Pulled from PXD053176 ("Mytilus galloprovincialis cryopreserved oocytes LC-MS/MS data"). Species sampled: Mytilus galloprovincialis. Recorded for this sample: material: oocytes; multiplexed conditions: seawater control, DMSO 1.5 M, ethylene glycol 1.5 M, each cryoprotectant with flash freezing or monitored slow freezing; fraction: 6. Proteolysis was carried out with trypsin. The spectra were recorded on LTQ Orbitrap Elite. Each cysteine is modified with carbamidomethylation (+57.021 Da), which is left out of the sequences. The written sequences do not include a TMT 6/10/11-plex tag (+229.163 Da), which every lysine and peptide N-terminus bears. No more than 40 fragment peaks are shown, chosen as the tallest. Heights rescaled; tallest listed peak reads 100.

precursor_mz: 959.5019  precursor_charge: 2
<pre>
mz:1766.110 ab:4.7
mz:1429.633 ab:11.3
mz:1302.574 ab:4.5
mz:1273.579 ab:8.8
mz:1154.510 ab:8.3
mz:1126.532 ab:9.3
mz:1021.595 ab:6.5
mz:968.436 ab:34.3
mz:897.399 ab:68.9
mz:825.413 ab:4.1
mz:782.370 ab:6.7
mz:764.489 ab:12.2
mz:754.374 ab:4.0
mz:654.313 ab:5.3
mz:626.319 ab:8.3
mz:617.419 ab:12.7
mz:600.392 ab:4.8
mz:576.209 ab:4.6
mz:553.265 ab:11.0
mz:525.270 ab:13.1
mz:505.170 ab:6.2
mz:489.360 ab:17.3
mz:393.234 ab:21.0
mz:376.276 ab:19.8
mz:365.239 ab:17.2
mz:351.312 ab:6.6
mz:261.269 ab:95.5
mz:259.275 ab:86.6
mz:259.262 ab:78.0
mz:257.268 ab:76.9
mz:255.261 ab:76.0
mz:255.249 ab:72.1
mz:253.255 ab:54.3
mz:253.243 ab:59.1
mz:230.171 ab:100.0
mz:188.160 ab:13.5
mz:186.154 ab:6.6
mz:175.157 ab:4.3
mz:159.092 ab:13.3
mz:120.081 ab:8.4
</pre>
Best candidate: YCTQDAWFQIK
Certainty: 99%
Lower-ranked matches: none found
Calculated monoisotopic mass: 1916.9861 Da; Mass error: +1.7 ppm; Backbone bonds with an ion: 10 of 10; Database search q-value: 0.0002; From protein: Delta(3,5)-Delta(2,4)-dienoyl-CoA isomerase, mitochondrial (MGAL_10B055141, A0A8B6EPU1); Location: 167-177; Protein's organism: Mytilus galloprovincialis; Order not fixed by the main ion series: none
What each peak is:
120.081	Imm-F
159.092	Imm-W
230.171	cleaved tag
365.239	a1
376.276	y1
393.234	b1
489.360	y2
505.170	int CTQD
525.270	a2
553.265	b2
600.392	y3-NH3
617.419	y3
626.319	a3
654.313	b3
754.374	a4
764.489	y4
782.370	b4
897.399	b5
968.436	b6
1021.595	y6
1154.510	b7
1429.633	b9